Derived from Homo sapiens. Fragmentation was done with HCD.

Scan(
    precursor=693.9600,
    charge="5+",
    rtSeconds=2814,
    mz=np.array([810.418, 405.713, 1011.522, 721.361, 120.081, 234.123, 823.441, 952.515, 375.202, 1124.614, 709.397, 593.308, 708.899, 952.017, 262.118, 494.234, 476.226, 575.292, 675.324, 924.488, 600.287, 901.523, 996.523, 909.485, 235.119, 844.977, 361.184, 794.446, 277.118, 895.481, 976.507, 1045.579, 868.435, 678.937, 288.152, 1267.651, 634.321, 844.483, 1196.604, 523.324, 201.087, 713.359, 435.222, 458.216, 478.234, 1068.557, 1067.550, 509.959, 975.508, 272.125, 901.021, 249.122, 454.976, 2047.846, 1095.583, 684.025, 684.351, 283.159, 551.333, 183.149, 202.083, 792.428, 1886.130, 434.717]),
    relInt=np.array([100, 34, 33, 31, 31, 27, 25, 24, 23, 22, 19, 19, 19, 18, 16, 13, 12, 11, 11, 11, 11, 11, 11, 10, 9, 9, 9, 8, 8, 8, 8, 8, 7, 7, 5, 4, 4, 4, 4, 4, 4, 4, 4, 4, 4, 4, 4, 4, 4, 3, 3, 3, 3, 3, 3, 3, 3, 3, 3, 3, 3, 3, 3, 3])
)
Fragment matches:
- y7+, 810.418
- y7++, 405.713
- b7+, 721.361
- Imm-F, 120.081
- y19-NH3++, 952.515
- int(VQF), 375.202
- b6+, 593.308
- y19-H2O++, 952.017
- b5+, 494.234
- b5-H2O+, 476.226
- b6-H2O+, 575.292
- y5+, 600.287
- y9+, 996.523
- y8+, 909.485
- b2+, 235.119
- b7++, 361.184
- y18-H2O++, 895.481
- y21-NH3++, 1045.579
- b8+, 868.435
- b6-H2O++, 288.152
- y12+, 1267.651
- y12++, 634.321
- y11+, 1196.604
- int(AE), 201.087
- y6+, 713.359
- b8++ 13C, 435.222
- b9++, 478.234
- y10+ 13C, 1068.557
- y10+, 1067.550
- int(AEA), 272.125
- y22-H2O++, 1095.583
- int(SN), 202.083
- b8++, 434.717
Rank 1: PHASTVQFSNSTTSVLATLAALAEASVPLSNSHR with an M+1 precursor
Probability correct: 85%
Next best: none in contention
Mods: none
Formula: C149H242N44O51
Calculated monoisotopic mass: 3463.7696 Da
Explained intensity: 61%
Bonds covered: 14 of 33
Measured neutral mass: 3464.764 Da (M+1 peak)